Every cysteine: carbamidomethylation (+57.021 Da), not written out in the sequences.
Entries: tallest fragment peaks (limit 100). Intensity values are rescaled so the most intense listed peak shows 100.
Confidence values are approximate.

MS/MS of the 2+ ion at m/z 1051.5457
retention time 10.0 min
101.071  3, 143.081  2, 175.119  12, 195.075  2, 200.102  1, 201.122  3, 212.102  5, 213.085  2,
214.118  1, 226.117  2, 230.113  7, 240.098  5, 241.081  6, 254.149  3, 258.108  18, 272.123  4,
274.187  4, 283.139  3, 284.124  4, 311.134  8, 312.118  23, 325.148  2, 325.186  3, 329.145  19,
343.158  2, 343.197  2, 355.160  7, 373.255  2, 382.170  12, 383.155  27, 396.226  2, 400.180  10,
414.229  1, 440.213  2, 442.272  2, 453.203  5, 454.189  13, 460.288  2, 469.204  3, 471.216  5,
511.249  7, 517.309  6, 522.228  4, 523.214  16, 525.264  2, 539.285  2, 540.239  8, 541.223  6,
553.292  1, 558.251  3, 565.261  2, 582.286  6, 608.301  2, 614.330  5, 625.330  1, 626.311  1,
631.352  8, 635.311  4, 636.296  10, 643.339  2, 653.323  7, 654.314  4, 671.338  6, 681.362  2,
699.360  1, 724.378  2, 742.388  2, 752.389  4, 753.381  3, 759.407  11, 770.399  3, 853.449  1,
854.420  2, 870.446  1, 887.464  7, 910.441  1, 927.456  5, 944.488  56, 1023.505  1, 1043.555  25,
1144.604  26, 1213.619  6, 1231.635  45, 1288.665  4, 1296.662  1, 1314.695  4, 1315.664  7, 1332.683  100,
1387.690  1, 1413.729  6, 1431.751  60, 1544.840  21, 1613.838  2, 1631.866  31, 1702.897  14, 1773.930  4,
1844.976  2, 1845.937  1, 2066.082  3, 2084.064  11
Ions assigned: 175.12 -> y1 +R, 274.19 -> y2 +V, 373.26 -> y3 +V, 460.29 -> y4 +S, 517.31 -> y5 +G, 631.35 -> y6 +N, 759.41 -> y7 +Q, 887.46 -> y8 +Q, 944.49 -> y9 +G, 1043.56 -> y10 +V, 1144.60 -> y11 +T, 1231.64 -> y12 +S, 1332.68 -> y13 +T, 1431.75 -> y14 +V, 1544.84 -> y15 +L, 1631.87 -> y16 +S, 1702.90 -> y17 +A, 1773.93 -> y18 +A, 1844.98 -> y19 +A, 258.11 -> b2 +QE, 329.15 -> b3 +A, 400.18 -> b4 +A, 471.22 -> b5 +A, 558.25 -> b6 +S, 671.34 -> b7 +L, 770.40 -> b8 +V, 442.27 -> y4-H2O, 614.33 -> y6-NH3, 742.39 -> y7-NH3, 870.45 -> y8-NH3, 927.46 -> y9-NH3, 1213.62 -> y12-H2O, 1315.66 -> y13-NH3, 1413.73 -> y14-H2O, 240.10 -> b2-H2O, 241.08 -> b2-NH3, 311.13 -> b3-H2O, 312.12 -> b3-NH3, 382.17 -> b4-H2O, 383.16 -> b4-NH3, 453.20 -> b5-H2O, 454.19 -> b5-NH3, 540.24 -> b6-H2O, 541.22 -> b6-NH3, 653.32 -> b7-H2O, 654.31 -> b7-NH3, 752.39 -> b8-H2O, 753.38 -> b8-NH3, 854.42 -> b9-NH3, 101.07 -> a1, 230.11 -> a2, 643.34 -> a7, 143.08 -> internal AA, 201.12 -> internal SL, 214.12 -> internal AAA, 272.12 -> internal EAA, 343.16 -> internal EAAA, 343.20 -> internal AASL
Hits:
  QEAAASLVTSTVGQQNGSVVR (near certain, 99%)
Mods: none; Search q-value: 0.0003; Measured neutral mass: 2101.077 Da

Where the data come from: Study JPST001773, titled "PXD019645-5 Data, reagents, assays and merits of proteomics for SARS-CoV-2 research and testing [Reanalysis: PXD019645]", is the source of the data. Protease used: trypsin. Instrument = Orbitrap Fusion Lumos.